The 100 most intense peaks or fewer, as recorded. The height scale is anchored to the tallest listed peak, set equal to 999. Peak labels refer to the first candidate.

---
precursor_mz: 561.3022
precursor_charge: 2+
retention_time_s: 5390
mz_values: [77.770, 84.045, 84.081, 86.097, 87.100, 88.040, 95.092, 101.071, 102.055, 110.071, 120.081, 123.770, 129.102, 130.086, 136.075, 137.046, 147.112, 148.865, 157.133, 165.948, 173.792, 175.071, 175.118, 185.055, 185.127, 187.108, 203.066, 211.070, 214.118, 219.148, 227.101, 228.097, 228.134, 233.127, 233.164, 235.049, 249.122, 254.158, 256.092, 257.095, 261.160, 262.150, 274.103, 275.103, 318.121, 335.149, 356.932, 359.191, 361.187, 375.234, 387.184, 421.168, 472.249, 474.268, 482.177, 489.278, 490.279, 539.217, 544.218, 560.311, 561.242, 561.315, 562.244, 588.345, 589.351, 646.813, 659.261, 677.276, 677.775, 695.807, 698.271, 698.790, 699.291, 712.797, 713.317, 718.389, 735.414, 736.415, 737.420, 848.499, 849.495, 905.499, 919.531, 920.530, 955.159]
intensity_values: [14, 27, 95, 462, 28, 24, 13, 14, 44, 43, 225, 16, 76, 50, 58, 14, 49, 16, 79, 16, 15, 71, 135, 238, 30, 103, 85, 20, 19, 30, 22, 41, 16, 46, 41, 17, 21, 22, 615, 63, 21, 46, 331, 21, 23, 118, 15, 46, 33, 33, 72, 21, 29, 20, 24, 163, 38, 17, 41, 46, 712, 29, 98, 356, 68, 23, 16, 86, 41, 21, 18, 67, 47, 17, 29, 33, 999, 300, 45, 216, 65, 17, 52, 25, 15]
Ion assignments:
mz,ion
86.097,immonium L/I
87.100,immonium L/I 13C
88.040,a1
120.081,immonium F
157.133,internal AI-CO
175.071,a2
175.118,y1
185.055,b2-H2O
185.127,internal AI
203.066,b2
214.118,internal VN
228.134,internal NI
233.164,internal IF-CO
256.092,b3-H2O
257.095,b3-H2O 13C
261.160,internal IF
262.150,y2
274.103,b3
275.103,b3 13C
359.191,a4
361.187,internal FVN
375.234,y3
387.184,b4
472.249,y4-NH3
474.268,internal IFVN
489.278,y4
490.279,y4 13C
588.345,y5
589.351,y5 13C
718.389,y6-NH3
735.414,y6
736.415,y6 13C
737.420,y6 13C2
848.499,y7
849.495,y7 13C
919.531,y8
920.530,y8 13C
Assignment: DSAIFVNISR
Probability: 0.99
Mass error: +1.9 ppm | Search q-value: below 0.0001 | From protein: 2-hydroxyacid dehydrogenase (BATR1942_15240, A0ABN3ZEP6) | Protein positions: 230-239 | Organism: Bacillus atrophaeus | Residues whose order the peaks leave open: D1-S2

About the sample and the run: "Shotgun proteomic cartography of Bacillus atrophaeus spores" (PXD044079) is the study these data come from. The sample under study is from Bacillus atrophaeus ATCC 9372. Conditions of this sample: strain: ATCC 9372; material: spores; extract: SDS-PAGE single band, trypsin digest. Cleavage enzyme: trypsin. Acquisition was done on Q Exactive HF.